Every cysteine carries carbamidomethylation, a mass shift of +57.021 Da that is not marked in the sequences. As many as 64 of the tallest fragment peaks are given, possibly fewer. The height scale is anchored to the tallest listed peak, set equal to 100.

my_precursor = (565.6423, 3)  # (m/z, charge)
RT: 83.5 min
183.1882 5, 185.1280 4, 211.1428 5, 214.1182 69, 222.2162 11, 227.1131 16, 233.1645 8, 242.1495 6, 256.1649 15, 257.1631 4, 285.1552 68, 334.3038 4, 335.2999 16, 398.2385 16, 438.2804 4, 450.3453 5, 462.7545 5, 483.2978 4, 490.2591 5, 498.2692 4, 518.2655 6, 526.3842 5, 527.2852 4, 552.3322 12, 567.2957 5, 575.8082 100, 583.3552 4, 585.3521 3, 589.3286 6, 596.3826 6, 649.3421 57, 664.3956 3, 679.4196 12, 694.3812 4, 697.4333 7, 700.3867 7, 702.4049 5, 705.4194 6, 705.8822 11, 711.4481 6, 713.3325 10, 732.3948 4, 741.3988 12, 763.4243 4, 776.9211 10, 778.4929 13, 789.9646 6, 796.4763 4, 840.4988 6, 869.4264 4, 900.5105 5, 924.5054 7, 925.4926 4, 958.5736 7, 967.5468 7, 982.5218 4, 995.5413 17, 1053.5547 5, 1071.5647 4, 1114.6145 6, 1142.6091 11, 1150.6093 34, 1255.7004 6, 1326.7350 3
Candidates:
- [+43.0058]-VAALFPALRPGGFQAH: very strong, 99%
Modified residues: carbamylation on the N-terminus
Theoretical neutral mass: 1693.9053 Da
Error: -0.1 ppm
Backbone bonds with an ion: 9 of 15
Protein: Sequestosome-1 (SQSTM1, Q13501)
Position in protein: 51-66
Species: Homo sapiens
Precursor neutral mass: 1693.905 Da
Residues the ladder does not order: L8-R9, P10-Q14, A15-H16
Annotated peaks:
183.1882 5 <n/a>, 185.1280 4 <internal AL>, 211.1428 5 <n/a>, 214.1182 69 <b2>, 222.2162 11 <n/a>, 227.1131 16 <y2>, 233.1645 8 <n/a>, 242.1495 6 <n/a>, 256.1649 15 <internal AAL>, 257.1631 4 <a3>, 285.1552 68 <b3>, 334.3038 4 <n/a>, 335.2999 16 <n/a>, 398.2385 16 <b4>, 438.2804 4 <internal PALR>, 450.3453 5 <n/a>, 462.7545 5 <n/a>, 483.2978 4 <n/a>, 490.2591 5 <n/a>, 498.2692 4 <n/a>, 518.2655 6 <n/a>, 526.3842 5 <n/a>, 527.2852 4 <y10^2>, 552.3322 12 <n/a>, 567.2957 5 <y11-NH3^2>, 575.8082 100 <y11^2>, 583.3552 4 <n/a>, 585.3521 3 <n/a>, 589.3286 6 <n/a>, 596.3826 6 <n/a>, 649.3421 57 <y12^2>, 664.3956 3 <n/a>, 679.4196 12 <n/a>, 694.3812 4 <n/a>, 697.4333 7 <n/a>, 700.3867 7 <n/a>, 702.4049 5 <n/a>, 705.4194 6 <n/a>, 705.8822 11 <y13^2>, 711.4481 6 <n/a>, 713.3325 10 <y7>, 732.3948 4 <n/a>, 741.3988 12 <y14^2>, 763.4243 4 <n/a>, 776.9211 10 <y15^2>, 778.4929 13 <n/a>, 789.9646 6 <n/a>, 796.4763 4 <n/a>, 840.4988 6 <n/a>, 869.4264 4 <n/a>, 900.5105 5 <n/a>, 924.5054 7 <n/a>, 925.4926 4 <n/a>, 958.5736 7 <n/a>, 967.5468 7 <n/a>, 982.5218 4 <y9>, 995.5413 17 <n/a>, 1053.5547 5 <y10>, 1071.5647 4 <n/a>, 1114.6145 6 <n/a>, 1142.6091 11 <n/a>, 1150.6093 34 <y11>, 1255.7004 6 <n/a>, 1326.7350 3 <n/a>

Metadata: Biological source: Homo sapiens. Sample conditions: strain: BT-474; material: cultured breast cancer cells; extract: full proteome, hydrophilic strong anion exchange fractionation; fraction: 3. Fragmentation was carried out by HCD.